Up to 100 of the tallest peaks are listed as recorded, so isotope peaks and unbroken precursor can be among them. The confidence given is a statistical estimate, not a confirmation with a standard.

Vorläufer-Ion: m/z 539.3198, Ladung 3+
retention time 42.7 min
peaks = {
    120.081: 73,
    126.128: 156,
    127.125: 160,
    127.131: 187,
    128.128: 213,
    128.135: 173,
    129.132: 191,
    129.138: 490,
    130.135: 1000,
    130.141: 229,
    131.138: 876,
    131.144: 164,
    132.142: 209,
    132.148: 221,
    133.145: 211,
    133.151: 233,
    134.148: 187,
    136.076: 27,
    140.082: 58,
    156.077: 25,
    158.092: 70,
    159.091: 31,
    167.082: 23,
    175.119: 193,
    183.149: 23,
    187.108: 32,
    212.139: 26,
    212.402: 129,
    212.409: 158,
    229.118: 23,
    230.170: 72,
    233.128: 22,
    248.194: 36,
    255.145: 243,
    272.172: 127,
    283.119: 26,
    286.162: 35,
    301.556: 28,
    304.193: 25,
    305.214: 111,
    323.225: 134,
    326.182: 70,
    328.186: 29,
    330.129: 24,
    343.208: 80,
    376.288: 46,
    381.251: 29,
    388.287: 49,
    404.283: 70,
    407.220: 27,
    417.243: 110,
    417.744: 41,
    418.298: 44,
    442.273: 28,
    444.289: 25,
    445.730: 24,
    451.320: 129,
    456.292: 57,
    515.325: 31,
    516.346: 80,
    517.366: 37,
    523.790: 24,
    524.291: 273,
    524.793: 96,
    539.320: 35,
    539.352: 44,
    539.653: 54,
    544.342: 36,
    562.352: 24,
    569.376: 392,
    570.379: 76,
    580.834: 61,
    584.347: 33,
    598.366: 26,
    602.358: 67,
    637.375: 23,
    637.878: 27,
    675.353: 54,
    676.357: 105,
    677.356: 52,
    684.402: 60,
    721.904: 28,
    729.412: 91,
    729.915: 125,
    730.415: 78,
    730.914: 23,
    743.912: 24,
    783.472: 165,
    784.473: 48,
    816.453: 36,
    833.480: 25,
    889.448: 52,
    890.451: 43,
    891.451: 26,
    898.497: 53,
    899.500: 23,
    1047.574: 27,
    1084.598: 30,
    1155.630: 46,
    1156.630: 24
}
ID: (tmtpro)-RASVDVDLLAPR 0.99
Mods: a TMTpro tag on the N-terminus; Theoretical neutral mass: 1614.9378 Da; Mass error: -0.1 ppm; Order taken from the database: S3-V4
Labelled peaks: 175.119 y1, 272.172 y2, 343.208 y3, 456.292 y4, 569.376 y5, 684.402 y6, 783.472 y7, 898.497 y8, 1084.598 y10, 1155.630 y11, 833.480 b5, 417.243 b5++, 1047.574 b7, 524.291 b7++, 580.834 b8++, 637.375 b9++, 158.092 y1-NH3, 255.145 y2-NH3, 326.182 y3-NH3, 515.325 b2-NH3, 602.358 b3-NH3, 816.453 b5-NH3, 539.320 precursor+++, 187.108 int SV, 229.118 int DL, 328.186 int VDL, 330.129 int DVD, 305.214 tag ion, 126.128 reporter ion, 127.125 reporter ion, 127.131 reporter ion, 128.128 reporter ion, 128.135 reporter ion, 129.132 reporter ion, 129.138 reporter ion, 130.135 reporter ion, 130.141 reporter ion, 131.138 reporter ion, 131.144 reporter ion, 132.142 reporter ion, 132.148 reporter ion, 133.145 reporter ion, 133.151 reporter ion, 134.148 reporter ion, 417.744 b5++ 13C, 524.793 b7++ 13C, 539.653 precursor+++ 13C, 570.379 y5 13C, 637.878 b9++ 13C, 784.473 y7 13C, 899.500 y8 13C, 1156.630 y11 13C

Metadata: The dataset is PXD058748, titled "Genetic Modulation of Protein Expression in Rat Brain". Species of origin: Rattus norvegicus. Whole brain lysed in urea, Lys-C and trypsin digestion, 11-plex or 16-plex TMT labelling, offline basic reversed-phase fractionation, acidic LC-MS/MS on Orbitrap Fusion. Experimental condition: material: whole brain. Digestion: trypsin. MS instrument: Orbitrap Fusion | fragmentation: HCD.